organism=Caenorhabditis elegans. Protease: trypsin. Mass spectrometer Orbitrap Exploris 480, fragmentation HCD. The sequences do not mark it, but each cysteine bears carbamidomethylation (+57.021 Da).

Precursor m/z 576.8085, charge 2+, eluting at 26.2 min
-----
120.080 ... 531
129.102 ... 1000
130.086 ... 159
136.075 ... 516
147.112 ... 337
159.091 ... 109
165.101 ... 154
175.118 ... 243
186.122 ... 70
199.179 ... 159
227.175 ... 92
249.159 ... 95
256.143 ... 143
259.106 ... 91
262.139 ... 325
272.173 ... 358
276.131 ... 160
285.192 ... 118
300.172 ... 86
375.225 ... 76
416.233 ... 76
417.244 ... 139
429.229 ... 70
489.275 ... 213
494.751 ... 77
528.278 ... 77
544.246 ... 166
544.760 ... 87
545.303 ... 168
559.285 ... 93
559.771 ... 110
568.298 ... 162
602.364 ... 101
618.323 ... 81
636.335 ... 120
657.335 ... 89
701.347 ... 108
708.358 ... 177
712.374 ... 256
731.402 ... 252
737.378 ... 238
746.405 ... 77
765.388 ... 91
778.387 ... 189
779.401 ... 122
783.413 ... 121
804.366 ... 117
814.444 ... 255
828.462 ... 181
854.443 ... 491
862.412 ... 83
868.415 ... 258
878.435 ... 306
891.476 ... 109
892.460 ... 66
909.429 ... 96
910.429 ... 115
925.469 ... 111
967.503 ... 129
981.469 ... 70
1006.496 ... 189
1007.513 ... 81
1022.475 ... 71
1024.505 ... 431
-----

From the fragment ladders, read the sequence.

Taking the precursor at m/z 576.8085 with its charge of 2+, we get a neutral mass of 1151.602 Da.

y ions in order from the C-terminus, measured from water plus a proton (19.018):
y1 147.112: +128.094 = K
y2 262.139: +115.027 = D
y3 375.225: +113.086 = L/I
y(n) 636.335: +261.110 = a gap that may be F + N (this step gives no order)
y(n) 737.378: +101.043 = T
y(n) 868.415: +131.037 = M
y(n) 967.503: +99.088 = V
y(n) 1024.505: +57.002 = G
From the last y ion up to MH+: 128.10 = K

Series: b; read from: N-terminus; start: a proton (1.007):
b2 186.122: +185.115 = a gap that may be G + K (this step gives no order)
b3 285.192: +99.070 = V
b4 416.233: +131.041 = M
b(n) 778.387: +362.154 = an unresolved gap
b(n) 891.476: +113.089 = L/I
b(n) 1006.496: +115.020 = D
End of the b ladder to MH+ - H2O: 128.10 = K

Reading, N- to C-terminus: KGVMT[261.110 Da]LDK (unresolved stretches are given as masses). I and L are not distinguished.

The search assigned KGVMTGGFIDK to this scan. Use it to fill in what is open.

The gap of 261.110 is GGF, calculated 261.111.
Total: 1151.601 Da calculated, 1151.602 Da from the precursor.

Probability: 0.99
Marked peaks: 147.11 y(1) | 262.14 y(2) | 375.23 y(3) | 636.34 y(6) | 737.38 y(7) | 868.42 y(8) | 967.50 y(9) | 1024.51 y(10) | 186.12 b(2) | 285.19 b(3) | 416.23 b(4) | 778.39 b(8) | 891.48 b(9) | 1006.50 b(10) | 129.10 y(1)-H2O | 130.09 y(1)-NH3 | 618.32 y(6)-H2O | 494.75 b(10)-H2O++ | 568.30 precursor-NH3++ | 120.08 imm F